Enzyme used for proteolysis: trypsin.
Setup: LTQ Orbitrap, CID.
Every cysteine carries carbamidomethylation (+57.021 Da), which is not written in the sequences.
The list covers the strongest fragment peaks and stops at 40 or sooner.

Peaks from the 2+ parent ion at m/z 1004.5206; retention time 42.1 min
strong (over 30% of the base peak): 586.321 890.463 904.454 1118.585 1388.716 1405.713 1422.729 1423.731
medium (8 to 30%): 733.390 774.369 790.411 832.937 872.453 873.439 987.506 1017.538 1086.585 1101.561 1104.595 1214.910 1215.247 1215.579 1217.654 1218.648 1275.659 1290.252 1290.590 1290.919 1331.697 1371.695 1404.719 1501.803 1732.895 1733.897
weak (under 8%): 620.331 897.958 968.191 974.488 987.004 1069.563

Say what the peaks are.
586.321 -> y5+, 733.390 -> y6+ +F, 790.411 -> y7+ +G, 904.454 -> y8+ +N, 1017.538 -> y9+ +I, 1118.585 -> y10+ +T, 1217.654 -> y11+ +V, 1331.697 -> y12+ +N, 1388.716 -> y13+ +G, 1501.803 -> y14+ +I, 832.937 -> y15++ +Y, 620.331 -> b5+, 890.463 -> b8+ +GNV, 1104.595 -> b10+ +TI, 1218.648 -> b11+ +N, 1275.659 -> b12+ +G, 1422.729 -> b13+ +F, 1732.895 -> b16+ +PNV, 1101.561 -> y10-NH3+, 1371.695 -> y13-NH3+, 774.369 -> b7-NH3+, 872.453 -> b8-H2O+, 873.439 -> b8-NH3+, 974.488 -> b9-NH3+, 1086.585 -> b10-H2O+, 1404.719 -> b13-H2O+, 1405.713 -> b13-NH3+, 1423.731 -> b13+ isotope, 1733.897 -> b16+ isotope

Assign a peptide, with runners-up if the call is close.
TLEYIGNVTINGFPNVEK
Probability correct: 0.99